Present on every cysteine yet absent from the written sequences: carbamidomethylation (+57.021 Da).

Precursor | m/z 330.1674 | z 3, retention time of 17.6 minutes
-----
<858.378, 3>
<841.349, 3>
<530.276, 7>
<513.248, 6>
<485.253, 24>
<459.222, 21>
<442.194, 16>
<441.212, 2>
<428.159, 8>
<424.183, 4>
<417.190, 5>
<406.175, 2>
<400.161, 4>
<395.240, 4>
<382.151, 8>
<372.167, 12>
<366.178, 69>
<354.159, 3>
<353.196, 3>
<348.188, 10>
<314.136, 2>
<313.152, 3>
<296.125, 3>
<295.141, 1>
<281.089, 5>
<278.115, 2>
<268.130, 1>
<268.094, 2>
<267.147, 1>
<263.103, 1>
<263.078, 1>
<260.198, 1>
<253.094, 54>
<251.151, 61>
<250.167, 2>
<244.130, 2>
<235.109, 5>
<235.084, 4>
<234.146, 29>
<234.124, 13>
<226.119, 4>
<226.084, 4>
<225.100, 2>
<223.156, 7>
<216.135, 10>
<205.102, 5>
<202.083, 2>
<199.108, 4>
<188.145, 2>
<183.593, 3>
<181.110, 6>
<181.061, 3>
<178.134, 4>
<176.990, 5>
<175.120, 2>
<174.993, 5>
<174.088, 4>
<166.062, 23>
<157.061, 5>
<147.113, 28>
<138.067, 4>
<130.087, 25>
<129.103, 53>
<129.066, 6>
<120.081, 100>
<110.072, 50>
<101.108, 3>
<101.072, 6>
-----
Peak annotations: y1 = 147.113 | y2 = 234.146 | y3 = 348.188 | b2 = 251.151 | b3 = 366.178 | b3++ = 183.593 | b4 = 513.248 | y1-H2O = 129.103 | y1-NH3 = 130.087 | y2-H2O = 216.135 | y4-NH3 = 459.222 | y7-NH3 = 858.378 | a2 = 223.156 | a4 = 485.253 | int NS-CO = 174.088 | int NS = 202.083 | int HD-CO = 225.100 | int DF-CO = 235.109 | int HD = 253.094 | int DF = 263.103 | int HDF = 400.161 | imm(Q) = 101.072 | imm(K) = 101.108 | imm(H) = 110.072 | imm(F) = 120.081
Interpretation: IHDFQNSK
P(correct): 0.99
Alternative assignments: none found
Mass error: +3.0 ppm | Matched intensity: 74% | Backbone bonds with an ion: 6 of 7 | Precursor neutral mass: 987.480 Da | Order taken from the database: I1-H2

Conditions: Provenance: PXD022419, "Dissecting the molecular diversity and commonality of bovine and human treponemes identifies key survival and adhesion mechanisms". Recorded for this sample: organism: Treponema sp. T19; material: cell pellet. Protease: trypsin. Measurements were performed with Q Exactive as the instrument.